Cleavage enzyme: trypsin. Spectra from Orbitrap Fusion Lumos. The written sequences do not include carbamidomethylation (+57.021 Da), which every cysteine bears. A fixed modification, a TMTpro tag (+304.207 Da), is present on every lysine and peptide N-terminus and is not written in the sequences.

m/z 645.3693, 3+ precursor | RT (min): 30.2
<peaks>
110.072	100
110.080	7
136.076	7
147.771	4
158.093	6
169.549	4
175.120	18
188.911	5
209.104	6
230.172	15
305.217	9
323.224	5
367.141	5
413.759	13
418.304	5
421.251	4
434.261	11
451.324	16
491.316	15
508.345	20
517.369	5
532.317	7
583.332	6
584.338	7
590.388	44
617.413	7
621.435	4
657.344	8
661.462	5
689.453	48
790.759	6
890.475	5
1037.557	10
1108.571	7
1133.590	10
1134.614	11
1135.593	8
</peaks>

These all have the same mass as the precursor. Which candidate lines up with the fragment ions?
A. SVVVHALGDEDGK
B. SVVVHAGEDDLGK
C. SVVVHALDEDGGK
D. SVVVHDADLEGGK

Pick B, SVVVHAGEDDLGK.

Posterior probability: 0.99
Matched peaks:
H immonium 110.072
b4 689.453
b3 590.388
y2 508.345
y1 451.324
b2 491.316
b5 2+ 413.759
y7 1037.557
whole tag 305.217
b10 2+ 657.344
y8 1108.571
int HA 209.104
a4 661.462
y3 621.435